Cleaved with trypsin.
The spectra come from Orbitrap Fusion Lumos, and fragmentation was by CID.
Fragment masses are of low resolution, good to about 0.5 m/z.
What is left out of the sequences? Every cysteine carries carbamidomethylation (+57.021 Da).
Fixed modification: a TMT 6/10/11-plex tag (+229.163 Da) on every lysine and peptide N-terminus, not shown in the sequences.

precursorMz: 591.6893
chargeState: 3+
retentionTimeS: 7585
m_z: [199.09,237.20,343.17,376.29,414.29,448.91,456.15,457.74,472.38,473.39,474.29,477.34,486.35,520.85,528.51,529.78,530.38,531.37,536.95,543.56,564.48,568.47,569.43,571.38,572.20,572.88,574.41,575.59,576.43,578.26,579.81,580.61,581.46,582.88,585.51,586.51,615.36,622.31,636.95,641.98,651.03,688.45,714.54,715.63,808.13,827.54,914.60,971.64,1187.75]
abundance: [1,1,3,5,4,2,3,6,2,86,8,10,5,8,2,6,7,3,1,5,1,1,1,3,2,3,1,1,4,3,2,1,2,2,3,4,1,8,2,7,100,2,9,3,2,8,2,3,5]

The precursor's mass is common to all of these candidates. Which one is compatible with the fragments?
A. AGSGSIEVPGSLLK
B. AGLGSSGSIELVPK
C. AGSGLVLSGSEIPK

Option: C; peptide: AGSGLVLSGSEIPK. Matched ions (b and y): 1 for A, 8 for B and 12 for C.

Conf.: 99%
Identified fragments: 651.03 -> b12^2+ | 473.39 -> y2 | 477.34 -> b9-H2O^2+ | 714.54 -> b6 | 827.54 -> b7 | 474.29 -> y2 isotope | 520.85 -> b10-H2O^2+ | 641.98 -> b12-H2O^2+ | 1187.75 -> b11 | 486.35 -> b9^2+ | 376.29 -> y1 | 414.29 -> b7^2+ | 586.51 -> y3 | 971.64 -> b9 | 914.60 -> b8 | 579.81 -> y9^2+